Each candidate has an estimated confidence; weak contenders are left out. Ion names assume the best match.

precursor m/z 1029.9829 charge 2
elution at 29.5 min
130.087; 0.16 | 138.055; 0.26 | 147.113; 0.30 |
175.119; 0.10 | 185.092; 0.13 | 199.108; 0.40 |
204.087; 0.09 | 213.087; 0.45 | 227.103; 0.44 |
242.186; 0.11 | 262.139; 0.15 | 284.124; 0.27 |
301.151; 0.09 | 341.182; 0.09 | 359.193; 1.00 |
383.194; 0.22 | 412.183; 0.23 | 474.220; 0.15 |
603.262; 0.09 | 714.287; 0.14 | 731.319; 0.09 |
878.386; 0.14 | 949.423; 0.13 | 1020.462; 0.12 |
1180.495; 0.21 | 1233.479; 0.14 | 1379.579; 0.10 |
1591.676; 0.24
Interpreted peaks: {"y(1)+ +K": 147.113, "y(2)+ +D": 262.139, "y(3)+ +P": 359.193, "y(4)+ +D": 474.220, "y(5)+ +E": 603.262, "y(6)+ +Q": 731.319, "y(7)+ +F": 878.386, "y(8)+ +A": 949.423, "y(9)+ +A": 1020.462, "y(10)+ +C(cam)": 1180.495, "y(12)+ +AQ": 1379.579, "y(14)+ +PD": 1591.676, "b(2)+ +LK": 242.186, "y(1)-NH3+": 130.087, "y(3)-H2O+": 341.182, "y(6)-NH3+": 714.287, "internal-PD-CO": 185.092, "internal-PE-CO": 199.108, "internal-PD": 213.087, "internal-PE": 227.103, "internal-PDA": 284.124, "internal-PDAQ": 412.183}
Sequence: LKPEPDAQC(cam)AAFQEDPDK, 90%
Modifications: carbamidomethylation on C9
Precursor mass error: +7.2 ppm
Intensity explained: 85%
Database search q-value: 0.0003
Neutral mass: 2057.951 Da
Order not fixed by the main ion series: L1-K2, P3-E4, P5-D6, A7-Q8

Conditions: Taxon: Equus caballus. Experimental condition: material: synovial fluid; health: osteoarthritis; extract: ProteoMiner low-abundance protein enrichment, on-bead tryptic digest. The digest was prepared with trypsin. Spectra from Q Exactive.